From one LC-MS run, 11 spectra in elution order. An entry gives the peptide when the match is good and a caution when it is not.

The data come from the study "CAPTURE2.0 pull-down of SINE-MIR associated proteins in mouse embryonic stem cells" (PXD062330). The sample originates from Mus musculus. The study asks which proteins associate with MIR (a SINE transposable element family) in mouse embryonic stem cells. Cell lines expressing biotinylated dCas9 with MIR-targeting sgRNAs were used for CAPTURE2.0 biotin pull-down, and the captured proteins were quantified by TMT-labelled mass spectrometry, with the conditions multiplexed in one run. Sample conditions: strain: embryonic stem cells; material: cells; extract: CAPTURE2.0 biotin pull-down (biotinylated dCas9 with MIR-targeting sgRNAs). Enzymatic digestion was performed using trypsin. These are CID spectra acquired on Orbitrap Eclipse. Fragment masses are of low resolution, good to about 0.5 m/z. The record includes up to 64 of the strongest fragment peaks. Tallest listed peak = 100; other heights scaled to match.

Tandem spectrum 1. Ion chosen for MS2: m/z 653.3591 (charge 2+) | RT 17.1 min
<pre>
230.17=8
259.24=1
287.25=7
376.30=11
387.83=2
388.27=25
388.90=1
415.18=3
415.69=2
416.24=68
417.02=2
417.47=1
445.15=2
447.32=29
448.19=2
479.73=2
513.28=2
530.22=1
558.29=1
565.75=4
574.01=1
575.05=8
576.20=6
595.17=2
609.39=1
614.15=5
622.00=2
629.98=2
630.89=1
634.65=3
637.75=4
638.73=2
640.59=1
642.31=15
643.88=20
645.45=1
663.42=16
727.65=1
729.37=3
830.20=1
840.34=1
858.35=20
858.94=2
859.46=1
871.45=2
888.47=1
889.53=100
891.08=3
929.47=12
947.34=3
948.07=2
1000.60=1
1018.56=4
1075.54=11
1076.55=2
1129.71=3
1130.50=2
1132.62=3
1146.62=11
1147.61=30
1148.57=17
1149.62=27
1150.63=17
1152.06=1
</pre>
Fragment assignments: {"376.30": "y1 +K[TMT6plex]", "447.32": "y2 +A", "663.42": "y4 +SE", "889.53": "y6 +PE", "1018.56": "y7 +E", "287.25": "b1 +[TMT6plex]-G", "416.24": "b2 +E", "642.31": "b4 +PE", "729.37": "b5 +S", "858.35": "b6 +E", "929.47": "b7 +A", "871.45": "y6-H2O", "388.27": "a2", "643.88": "parent-H2O^2", "448.19": "y2 isotope"}
Peptide matches:
  [TMT6plex]-GEPESEAK[TMT6plex] via the M+1 peak, high
Modified residues: a TMT 6/10/11-plex tag on the N-terminus and a TMT 6/10/11-plex tag on K8

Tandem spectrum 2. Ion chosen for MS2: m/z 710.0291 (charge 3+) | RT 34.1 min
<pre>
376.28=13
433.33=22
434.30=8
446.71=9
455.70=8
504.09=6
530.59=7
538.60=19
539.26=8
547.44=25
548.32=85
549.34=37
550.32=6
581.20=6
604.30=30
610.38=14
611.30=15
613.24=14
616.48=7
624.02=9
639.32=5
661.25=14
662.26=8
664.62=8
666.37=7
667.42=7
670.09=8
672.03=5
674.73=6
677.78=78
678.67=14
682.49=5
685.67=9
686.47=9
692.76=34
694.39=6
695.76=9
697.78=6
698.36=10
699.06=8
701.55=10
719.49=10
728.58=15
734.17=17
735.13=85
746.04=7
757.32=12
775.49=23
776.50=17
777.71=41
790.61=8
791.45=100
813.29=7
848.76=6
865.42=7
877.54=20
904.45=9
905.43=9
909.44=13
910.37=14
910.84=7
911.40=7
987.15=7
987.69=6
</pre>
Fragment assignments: {"376.28": "y1 +K[TMT6plex]", "433.33": "y2 +G", "548.32": "y3 +N[Deamidated]", "775.49": "y6 +GGI", "904.45": "y7 +E", "610.38": "y10^2 +PSM", "667.42": "y11^2 +N", "666.37": "b4", "909.44": "b6 +EN", "547.44": "b8^2 +PS", "677.78": "b10^2 +ME", "434.30": "y2 isotope", "549.34": "y3 isotope"}
Peptide matches:
  [TMT6plex]-AIHDENPSMEGGIN[Deamidated]GK[TMT6plex], fairly high
Modified residues: a TMT 6/10/11-plex tag on the N-terminus, deamidation on N14 and a TMT 6/10/11-plex tag on K16
Mass error: -0.8 ppm

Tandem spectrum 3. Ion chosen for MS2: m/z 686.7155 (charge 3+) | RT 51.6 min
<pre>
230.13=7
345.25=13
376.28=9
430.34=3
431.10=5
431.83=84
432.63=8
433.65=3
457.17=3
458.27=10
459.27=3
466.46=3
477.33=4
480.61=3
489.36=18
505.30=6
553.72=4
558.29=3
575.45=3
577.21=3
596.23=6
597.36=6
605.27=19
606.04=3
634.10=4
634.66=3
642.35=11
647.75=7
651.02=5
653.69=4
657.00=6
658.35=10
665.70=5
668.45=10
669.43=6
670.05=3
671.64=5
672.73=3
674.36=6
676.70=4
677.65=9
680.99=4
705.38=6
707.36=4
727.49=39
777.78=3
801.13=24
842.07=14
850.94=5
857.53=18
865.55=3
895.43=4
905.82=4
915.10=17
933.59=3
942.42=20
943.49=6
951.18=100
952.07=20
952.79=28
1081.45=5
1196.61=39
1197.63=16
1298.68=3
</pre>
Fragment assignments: {"376.28": "y1 +K[TMT6plex]", "505.30": "y2 +E", "431.83": "y3^2 +K[TMT6plex]", "489.36": "y4^2 +N[Deamidated]", "597.36": "y6^2 +SE", "727.49": "y8^2 +PY", "801.13": "y9^2 +F", "857.53": "y10^2 +I", "345.25": "b1 +[TMT6plex]-D", "458.27": "b2 +I", "605.27": "b3 +F", "865.55": "b5 +PY", "1081.45": "b7 +SE", "1196.61": "b8 +N[Deamidated]", "842.07": "b10^2 +K[TMT6plex]E", "430.34": "a2", "459.27": "b2 isotope", "1197.63": "b8 isotope"}
Peptide matches:
  [TMT6plex]-DIFPYSEN[Deamidated]K[TMT6plex]EK[TMT6plex], high
Modified residues: a TMT 6/10/11-plex tag on the N-terminus, deamidation on N8, a TMT 6/10/11-plex tag on K9 and a TMT 6/10/11-plex tag on K11
Mass error: -2.1 ppm

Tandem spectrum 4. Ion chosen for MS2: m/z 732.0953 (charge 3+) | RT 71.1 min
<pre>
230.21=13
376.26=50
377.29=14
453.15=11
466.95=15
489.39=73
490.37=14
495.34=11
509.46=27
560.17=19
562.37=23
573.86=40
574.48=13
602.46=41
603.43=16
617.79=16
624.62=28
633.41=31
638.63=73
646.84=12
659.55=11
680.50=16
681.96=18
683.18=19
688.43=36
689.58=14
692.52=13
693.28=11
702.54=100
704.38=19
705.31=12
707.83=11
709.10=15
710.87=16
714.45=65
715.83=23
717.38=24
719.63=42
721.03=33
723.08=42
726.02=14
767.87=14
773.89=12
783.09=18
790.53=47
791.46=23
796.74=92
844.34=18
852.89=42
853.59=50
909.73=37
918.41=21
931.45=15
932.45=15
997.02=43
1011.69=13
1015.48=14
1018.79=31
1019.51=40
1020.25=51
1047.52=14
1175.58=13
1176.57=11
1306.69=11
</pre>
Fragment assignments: {"376.26": "y1 +K[TMT6plex]", "489.39": "y2 +L", "602.46": "y3 +I", "790.53": "y5 +GM", "918.41": "y6 +Q", "1047.52": "y7 +E", "509.46": "b4^2", "573.86": "b5^2 +E", "638.63": "b6^2 +E", "702.54": "b7^2 +Q", "796.74": "b9^2 +GM", "852.89": "b10^2 +I", "909.73": "b11^2 +L", "726.02": "parent-H2O^3", "377.29": "y1 isotope", "490.37": "y2 isotope", "603.43": "y3 isotope", "791.46": "y5 isotope"}
Peptide matches:
  [TMT6plex]-K[TMT6plex]MWLEEQGMILK[TMT6plex] via the M+1 peak, high
Modified residues: a TMT 6/10/11-plex tag on the N-terminus, a TMT 6/10/11-plex tag on K1 and a TMT 6/10/11-plex tag on K12

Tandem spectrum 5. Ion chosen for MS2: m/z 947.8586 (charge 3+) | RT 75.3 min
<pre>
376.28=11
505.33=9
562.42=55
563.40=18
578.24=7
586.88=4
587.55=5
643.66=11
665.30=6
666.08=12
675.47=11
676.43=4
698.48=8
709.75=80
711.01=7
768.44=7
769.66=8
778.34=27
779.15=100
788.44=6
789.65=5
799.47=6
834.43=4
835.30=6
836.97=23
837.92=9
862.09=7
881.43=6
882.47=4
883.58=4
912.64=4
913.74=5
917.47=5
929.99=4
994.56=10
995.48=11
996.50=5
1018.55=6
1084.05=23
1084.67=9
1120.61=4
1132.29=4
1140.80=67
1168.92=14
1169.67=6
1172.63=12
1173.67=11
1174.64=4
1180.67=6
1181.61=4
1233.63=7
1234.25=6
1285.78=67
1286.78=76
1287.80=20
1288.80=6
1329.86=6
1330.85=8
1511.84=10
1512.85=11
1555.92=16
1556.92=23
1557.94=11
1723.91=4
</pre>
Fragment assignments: {"376.28": "y1 +K[TMT6plex]", "505.33": "y2 +E", "562.42": "y3 +G", "675.47": "y4 +L", "788.44": "y5 +I", "917.47": "y6 +E", "1329.86": "y10", "1555.92": "y12 +PE", "778.34": "y12^2", "835.30": "y13^2 +I", "698.48": "b4", "799.47": "b5 +T", "1172.63": "b9", "586.88": "b9^2", "1285.78": "b10 +I", "1511.84": "b12 +PE", "1084.05": "b18^2", "1168.92": "b20^2 +LG", "769.66": "y12-H2O^2", "563.40": "y3 isotope", "676.43": "y4 isotope", "1173.67": "b9 isotope", "1512.85": "b12 isotope"}
Peptide matches:
  [TMT6plex]-QLQVTNSGDIPEPITTEILGEK[TMT6plex] via the M+1 peak, medium
  [TMT6plex]-QLQVTN[Deamidated]SGDIPEPITTEILGEK[TMT6plex], very low
The extra dalton could be deamidation or an isotope peak.

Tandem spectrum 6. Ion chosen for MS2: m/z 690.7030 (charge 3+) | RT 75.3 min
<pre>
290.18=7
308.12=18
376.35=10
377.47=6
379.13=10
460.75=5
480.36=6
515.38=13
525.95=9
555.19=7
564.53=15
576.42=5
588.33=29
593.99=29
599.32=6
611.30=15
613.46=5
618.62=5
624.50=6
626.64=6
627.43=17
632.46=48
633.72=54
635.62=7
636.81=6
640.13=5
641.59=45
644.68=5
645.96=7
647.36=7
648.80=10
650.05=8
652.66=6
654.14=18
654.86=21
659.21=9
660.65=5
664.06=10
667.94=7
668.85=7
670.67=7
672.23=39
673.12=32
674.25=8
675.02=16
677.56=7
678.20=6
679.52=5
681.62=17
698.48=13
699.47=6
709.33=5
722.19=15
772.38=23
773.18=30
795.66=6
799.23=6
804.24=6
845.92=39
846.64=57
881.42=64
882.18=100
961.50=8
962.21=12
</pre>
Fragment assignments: {"308.12": "y2 +C[Carbamidomethyl]E", "379.13": "y3 +A", "804.24": "y6 +DYF", "722.19": "y10^2", "480.36": "b2 +[TMT6plex]-HL", "627.43": "b3 +F", "698.48": "b4 +A", "633.72": "b7^2 +PLK[TMT6plex]", "772.38": "b9^2 +DY", "845.92": "b10^2 +F", "564.53": "b10^3", "881.42": "b11^2 +A", "588.33": "b11^3", "961.50": "b12^2 +C[Carbamidomethyl]", "641.59": "b12^3", "290.18": "y2-H2O", "699.47": "b4 isotope"}
Peptide matches:
  [TMT6plex]-HLFAPLK[TMT6plex]DYFAC[Carbamidomethyl]E via the M+1 peak, high
Modified residues: a TMT 6/10/11-plex tag on the N-terminus, a TMT 6/10/11-plex tag on K7 and carbamidomethylation on C12

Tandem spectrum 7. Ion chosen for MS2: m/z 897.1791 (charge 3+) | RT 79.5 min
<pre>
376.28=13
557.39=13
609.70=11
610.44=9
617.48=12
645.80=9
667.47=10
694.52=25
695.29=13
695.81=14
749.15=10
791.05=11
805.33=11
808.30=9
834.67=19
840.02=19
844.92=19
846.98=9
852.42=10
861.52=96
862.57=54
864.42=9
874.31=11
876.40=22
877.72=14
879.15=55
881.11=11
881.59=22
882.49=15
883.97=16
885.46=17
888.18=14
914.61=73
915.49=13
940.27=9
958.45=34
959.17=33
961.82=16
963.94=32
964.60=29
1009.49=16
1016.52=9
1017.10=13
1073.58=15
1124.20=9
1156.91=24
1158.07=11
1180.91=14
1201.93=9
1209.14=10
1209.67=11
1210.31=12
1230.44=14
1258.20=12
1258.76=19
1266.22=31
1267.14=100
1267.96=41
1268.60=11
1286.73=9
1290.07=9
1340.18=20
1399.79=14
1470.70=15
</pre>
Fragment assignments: {"376.28": "y1 +K[TMT6plex]", "617.48": "y4 +GAL", "861.52": "y6 +PF", "1290.07": "y8 +AK[TMT6plex]", "961.82": "y13^2", "1201.93": "y17^2", "1009.49": "b7", "1286.73": "b9 +YN", "1399.79": "b10 +L", "1470.70": "b11 +A", "914.61": "b12^2 +K[TMT6plex]", "1268.60": "b9-H2O", "862.57": "y6 isotope"}
Peptide matches:
  [TMT6plex]-GYSTEEIYNLAK[TMT6plex]PFGALK[TMT6plex] via the M+1 peak, high
Modified residues: a TMT 6/10/11-plex tag on the N-terminus, a TMT 6/10/11-plex tag on K12 and a TMT 6/10/11-plex tag on K18

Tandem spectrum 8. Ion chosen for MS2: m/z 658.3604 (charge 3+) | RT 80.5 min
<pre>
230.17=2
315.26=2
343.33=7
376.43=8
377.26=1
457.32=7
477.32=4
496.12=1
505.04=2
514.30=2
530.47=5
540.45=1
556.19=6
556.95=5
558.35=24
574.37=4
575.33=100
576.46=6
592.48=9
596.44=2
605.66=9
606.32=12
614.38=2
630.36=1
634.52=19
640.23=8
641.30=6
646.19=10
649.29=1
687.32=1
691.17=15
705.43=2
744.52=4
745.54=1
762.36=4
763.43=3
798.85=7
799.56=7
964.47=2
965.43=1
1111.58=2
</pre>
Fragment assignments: {"376.43": "y1 +K[TMT6plex]", "477.32": "y2 +T", "592.48": "y3 +D", "762.36": "y5 +GI", "964.47": "b6", "1111.58": "b7 +F", "556.19": "b7^2", "605.66": "b8^2 +V", "634.52": "b9^2 +G", "691.17": "b10^2 +I", "574.37": "y3-H2O", "575.33": "y3-NH3", "744.52": "y5-H2O", "576.46": "y3-NH3 isotope", "745.54": "y5-H2O isotope", "763.43": "y5 isotope", "965.43": "b6 isotope"}
Peptide matches:
  [TMT6plex]-FEDTLEFVGIDTK[TMT6plex] via the M+1 peak, high
Modified residues: a TMT 6/10/11-plex tag on the N-terminus and a TMT 6/10/11-plex tag on K13

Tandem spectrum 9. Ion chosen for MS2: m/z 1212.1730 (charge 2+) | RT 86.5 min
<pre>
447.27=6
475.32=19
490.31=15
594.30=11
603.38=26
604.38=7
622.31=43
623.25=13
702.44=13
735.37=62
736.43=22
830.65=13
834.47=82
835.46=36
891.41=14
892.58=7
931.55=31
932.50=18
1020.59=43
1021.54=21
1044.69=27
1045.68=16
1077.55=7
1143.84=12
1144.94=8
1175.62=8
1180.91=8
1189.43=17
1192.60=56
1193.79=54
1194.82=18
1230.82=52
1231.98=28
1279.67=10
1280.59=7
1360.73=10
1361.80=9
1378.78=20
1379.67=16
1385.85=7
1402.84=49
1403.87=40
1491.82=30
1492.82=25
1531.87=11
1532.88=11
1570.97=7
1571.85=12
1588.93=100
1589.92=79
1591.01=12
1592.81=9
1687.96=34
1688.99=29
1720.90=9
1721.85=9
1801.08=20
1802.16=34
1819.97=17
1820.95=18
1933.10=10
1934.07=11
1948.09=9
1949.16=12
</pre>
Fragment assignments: {"490.31": "y2 +NK[TMT6plex]", "603.38": "y3 +L", "702.44": "y4 +V", "830.65": "y5 +Q", "931.55": "y6 +T", "1044.69": "y7 +I", "1143.84": "y8 +V", "1230.82": "y9 +S", "1402.84": "y11 +GD", "1531.87": "y12 +E", "1588.93": "y13 +G", "1687.96": "y14 +V", "1801.08": "y15 +L", "1948.09": "y16 +F", "475.32": "b2 +[TMT6plex]-NM", "622.31": "b3 +F", "735.37": "b4 +L", "834.47": "b5 +V", "891.41": "b6 +G", "1020.59": "b7 +E", "1077.55": "b8 +G", "1192.60": "b9 +D", "1279.67": "b10 +S", "1378.78": "b11 +V", "1491.82": "b12 +I", "1592.81": "b13 +T", "1720.90": "b14 +Q", "1819.97": "b15 +V", "1933.10": "b16 +L", "1385.85": "y11-NH3", "1570.97": "y13-H2O", "1571.85": "y13-NH3", "1175.62": "b9-NH3", "1360.73": "b11-H2O", "447.27": "a2", "594.30": "a3", "623.25": "b3 isotope", "736.43": "b4 isotope", "835.46": "b5 isotope", "892.58": "b6 isotope", "932.50": "y6 isotope", "1021.54": "b7 isotope", "1045.68": "y7 isotope", "1144.94": "y8 isotope", "1231.98": "y9 isotope", "1280.59": "b10 isotope", "1361.80": "b11-H2O isotope", "1379.67": "b11 isotope", "1403.87": "y11 isotope", "1492.82": "b12 isotope", "1532.88": "y12 isotope", "1589.92": "y13 isotope", "1688.99": "y14 isotope", "1721.85": "b14 isotope", "1820.95": "b15 isotope", "1934.07": "b16 isotope", "1949.16": "y16 isotope"}
Peptide matches:
  [TMT6plex]-NMFLVGEGDSVITQVLNK[TMT6plex] via the M+1 peak, high
Modified residues: a TMT 6/10/11-plex tag on the N-terminus and a TMT 6/10/11-plex tag on K18

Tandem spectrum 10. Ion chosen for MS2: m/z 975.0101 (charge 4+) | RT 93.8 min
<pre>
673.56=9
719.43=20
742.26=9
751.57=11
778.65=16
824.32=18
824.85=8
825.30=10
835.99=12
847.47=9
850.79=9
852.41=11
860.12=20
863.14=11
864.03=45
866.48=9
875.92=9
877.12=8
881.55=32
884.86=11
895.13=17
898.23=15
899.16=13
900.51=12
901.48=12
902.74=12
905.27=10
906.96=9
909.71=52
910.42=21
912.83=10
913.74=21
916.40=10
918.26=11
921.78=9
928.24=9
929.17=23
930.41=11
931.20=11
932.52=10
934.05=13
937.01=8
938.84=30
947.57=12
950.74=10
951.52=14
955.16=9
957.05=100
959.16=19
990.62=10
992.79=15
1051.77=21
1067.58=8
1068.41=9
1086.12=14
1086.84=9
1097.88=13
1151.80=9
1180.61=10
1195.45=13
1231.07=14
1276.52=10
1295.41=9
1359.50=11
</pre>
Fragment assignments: {"909.71": "y14^2", "847.47": "b6", "934.05": "b16^2", "990.62": "b17^2 +L"}
Peptide matches:
  [TMT6plex]-FQSAAIGALQEASEAYLVGLFEDTNLC[Carbamidomethyl]AIHAK[TMT6plex] via the M+1 peak, low
  [TMT6plex]-FQSAAIGALQEASEAYLVGLFEDTN[Deamidated]LC[Carbamidomethyl]AIHAK[TMT6plex], very low
The extra dalton could be deamidation or an isotope peak.

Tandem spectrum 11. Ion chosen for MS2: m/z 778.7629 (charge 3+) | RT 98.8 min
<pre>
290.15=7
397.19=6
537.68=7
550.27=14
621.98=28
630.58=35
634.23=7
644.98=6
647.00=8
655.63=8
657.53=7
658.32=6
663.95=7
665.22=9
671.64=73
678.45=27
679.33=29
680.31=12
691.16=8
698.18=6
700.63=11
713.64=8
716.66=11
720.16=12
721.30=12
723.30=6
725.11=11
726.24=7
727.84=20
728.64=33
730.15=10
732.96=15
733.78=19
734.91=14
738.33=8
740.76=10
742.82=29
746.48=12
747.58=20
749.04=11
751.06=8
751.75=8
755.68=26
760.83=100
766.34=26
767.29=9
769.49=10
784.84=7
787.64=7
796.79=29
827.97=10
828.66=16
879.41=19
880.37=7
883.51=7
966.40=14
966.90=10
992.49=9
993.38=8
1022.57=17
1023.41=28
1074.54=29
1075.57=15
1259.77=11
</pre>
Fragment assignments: {"290.15": "y2 +DR", "550.27": "y4 +FL", "679.33": "y5 +E", "766.34": "y6 +S", "879.41": "y7 +I", "992.49": "y8 +L", "1259.77": "y11 +PAV", "630.58": "y11^2", "723.30": "y13^2 +GE", "828.66": "y15^2 +PL", "678.45": "b4", "1074.54": "b8", "621.98": "b10^2 +PA", "671.64": "b11^2 +V", "727.84": "b12^2 +L", "827.97": "b14^2 +IS", "1022.57": "b17^2 +EFL", "883.51": "b15-H2O^2", "680.31": "y5 isotope", "767.29": "y6 isotope", "880.37": "y7 isotope", "1075.57": "b8 isotope"}
Peptide matches:
  [TMT6plex]-FGMLPLGEPAVLISEFLDR via the M+1 peak, high
Modified residues: a TMT 6/10/11-plex tag on the N-terminus